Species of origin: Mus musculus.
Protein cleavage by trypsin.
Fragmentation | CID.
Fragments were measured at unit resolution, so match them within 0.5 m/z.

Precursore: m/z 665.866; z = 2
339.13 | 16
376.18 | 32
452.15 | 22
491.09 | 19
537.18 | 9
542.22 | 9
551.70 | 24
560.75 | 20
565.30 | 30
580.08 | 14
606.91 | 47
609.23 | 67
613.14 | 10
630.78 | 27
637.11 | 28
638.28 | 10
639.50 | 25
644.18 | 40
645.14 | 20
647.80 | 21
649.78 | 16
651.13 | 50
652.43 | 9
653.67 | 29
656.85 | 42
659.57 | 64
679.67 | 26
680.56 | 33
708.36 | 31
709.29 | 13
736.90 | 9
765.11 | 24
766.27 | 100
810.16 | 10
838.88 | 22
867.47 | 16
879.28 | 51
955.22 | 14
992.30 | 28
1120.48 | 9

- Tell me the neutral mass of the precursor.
  M = (m/z − 1.00728) × 2 = 1329.717 Da.

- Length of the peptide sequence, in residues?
  Its length is 9 residues.

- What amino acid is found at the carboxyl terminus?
  Lysine, written K.

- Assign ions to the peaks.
  376.18 [y1 +K[+229.1629]], 491.09 [y2 +D], 651.13 [y3 +C[+57.0215]], 766.27 [y4 +D], 879.28 [y5 +L], 992.30 [y6 +L], 1120.48 [y7 +Q], 560.75 [y7 2+], 609.23 [y8 2+ +P], 339.13 [b3 +LPQ], 452.15 [b4 +L], 565.30 [b5 +L], 955.22 [b8 +DC[+57.0215]D], 656.85 [precursor-H2O 2+]

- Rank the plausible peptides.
  * LPQLLDC[+57.0215]DK[+229.1629], 99%

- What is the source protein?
  Polypeptide N-acetylgalactosaminyltransferase 17 (Galnt17, Q7TT15), residues 535 to 543.

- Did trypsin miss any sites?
  Missed sites: 0.

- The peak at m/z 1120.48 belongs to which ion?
  At m/z 1120.48: y7, corresponding to the last 7 residues (QLLDCDK), charge 1+.

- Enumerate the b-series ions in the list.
  b3, b4, b5 and b8.